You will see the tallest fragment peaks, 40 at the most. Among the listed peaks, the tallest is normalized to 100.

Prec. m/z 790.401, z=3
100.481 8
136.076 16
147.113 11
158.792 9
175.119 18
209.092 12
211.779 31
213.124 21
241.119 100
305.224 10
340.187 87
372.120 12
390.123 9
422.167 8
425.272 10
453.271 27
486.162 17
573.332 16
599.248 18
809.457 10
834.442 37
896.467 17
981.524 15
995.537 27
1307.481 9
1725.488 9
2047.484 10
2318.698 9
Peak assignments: {"y1+ +K": 147.113, "y8+": 896.467, "y9+ +V": 995.537, "b2+ +[Delta:H(2)C(2)]-VD": 241.119, "b3+ +V": 340.187, "b4+ +I": 453.271, "a2+": 213.124, "Y immonium": 136.076}
Interpretation: [Delta:H(2)C(2)]-VDVIYTNTDNNVVSAYESLVK, tentative, 40%
Neutral mass: 2368.181 Da

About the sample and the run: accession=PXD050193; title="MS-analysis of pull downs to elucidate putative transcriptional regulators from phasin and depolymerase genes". The sample is from Cupriavidus necator H16. Sample details: strain: Re2058/pCB113 (derived from H16); material: promoter pull-down eluate from crude protein extract; medium: mineral salts medium with canola oil and urea; treatment: promoter DNA pull-down. The digesting enzyme was trypsin. MS instrument: Q Exactive HF. Peaks come from MaxQuant's processed lists, in which most multiply charged fragments are given as 1+.